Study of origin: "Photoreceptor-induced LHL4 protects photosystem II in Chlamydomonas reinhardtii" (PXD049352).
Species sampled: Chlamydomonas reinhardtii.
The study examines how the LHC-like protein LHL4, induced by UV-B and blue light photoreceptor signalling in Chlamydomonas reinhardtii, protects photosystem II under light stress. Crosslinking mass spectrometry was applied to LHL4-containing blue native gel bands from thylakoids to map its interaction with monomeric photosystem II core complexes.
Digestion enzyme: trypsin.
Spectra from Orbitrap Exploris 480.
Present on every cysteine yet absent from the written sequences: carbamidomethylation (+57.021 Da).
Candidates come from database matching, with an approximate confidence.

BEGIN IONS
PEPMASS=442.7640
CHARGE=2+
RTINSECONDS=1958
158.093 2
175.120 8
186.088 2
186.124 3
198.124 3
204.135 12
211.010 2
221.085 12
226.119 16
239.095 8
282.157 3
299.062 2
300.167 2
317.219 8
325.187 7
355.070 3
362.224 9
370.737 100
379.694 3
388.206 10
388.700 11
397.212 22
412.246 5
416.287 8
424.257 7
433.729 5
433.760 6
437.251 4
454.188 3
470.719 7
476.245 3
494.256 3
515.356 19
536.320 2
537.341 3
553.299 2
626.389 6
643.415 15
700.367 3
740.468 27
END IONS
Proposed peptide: GSPQVVLGK
Certainty: 0.99
Matched intensity: 66% | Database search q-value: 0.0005 | Protein's organism: Chlamydomonas reinhardtii | Neutral mass: 883.513 Da | Order not fixed by the main ion series: G1-S2, G8-K9
Fragment matches: 186.124 [y2-18], 198.124 [int. PQ-28], 204.135 [y2], 226.119 [int. PQ], 317.219 [y3], 325.187 [int. PQV], 362.224 [y7-17^2], 370.737 [y7^2], 416.287 [y4], 424.257 [int. PQVV], 433.760 [p-18^2], 515.356 [y5], 537.341 [int. PQVVL], 626.389 [y6-17], 643.415 [y6], 740.468 [y7]